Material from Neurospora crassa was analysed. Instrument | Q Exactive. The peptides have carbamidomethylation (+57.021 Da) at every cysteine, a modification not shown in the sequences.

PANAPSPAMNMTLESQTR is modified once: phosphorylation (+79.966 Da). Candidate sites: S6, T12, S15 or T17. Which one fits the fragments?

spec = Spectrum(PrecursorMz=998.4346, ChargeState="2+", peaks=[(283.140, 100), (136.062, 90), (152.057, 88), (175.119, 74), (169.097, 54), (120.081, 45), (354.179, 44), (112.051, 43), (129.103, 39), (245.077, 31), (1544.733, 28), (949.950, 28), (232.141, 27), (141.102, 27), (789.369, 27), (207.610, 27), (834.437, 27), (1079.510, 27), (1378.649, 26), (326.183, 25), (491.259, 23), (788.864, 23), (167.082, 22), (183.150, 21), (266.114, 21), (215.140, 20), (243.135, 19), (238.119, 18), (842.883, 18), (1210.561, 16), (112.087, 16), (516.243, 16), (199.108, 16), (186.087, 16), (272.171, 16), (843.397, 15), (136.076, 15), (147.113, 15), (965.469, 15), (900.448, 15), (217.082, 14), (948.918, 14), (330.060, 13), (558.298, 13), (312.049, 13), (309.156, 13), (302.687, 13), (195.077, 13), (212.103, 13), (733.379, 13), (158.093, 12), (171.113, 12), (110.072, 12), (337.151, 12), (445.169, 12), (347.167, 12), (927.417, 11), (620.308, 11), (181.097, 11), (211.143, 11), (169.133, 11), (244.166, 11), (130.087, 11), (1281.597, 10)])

A fit to y7 at 834.437, y9 at 1079.510 and y12 at 1378.649 is obtained with S6 and not with T12. Fits S6, not S15: y7 at 834.437, y9 at 1079.510 and y12 at 1378.649. Modification at S6 explains y7 at 834.437, y9 at 1079.510 and y12 at 1378.649; modification at T17 does not. S6 is the site: PANAPS[Phospho]PAMNMTLESQTR.

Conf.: high
Ion assignments: y1 175.119, y4 491.259, y5 620.308, y6 733.379, y7 834.437, y8 965.469, y9 1079.510, y10 1210.561, y11 1281.597, y12 1378.649, b2 169.097, b3 283.140, b4 354.179, y1-NH3 158.093, y14-H3PO4 1544.733, b3-NH3 266.114, b4-NH3 337.151, a2 141.102, a4 326.183, R-NH3 immonium 112.087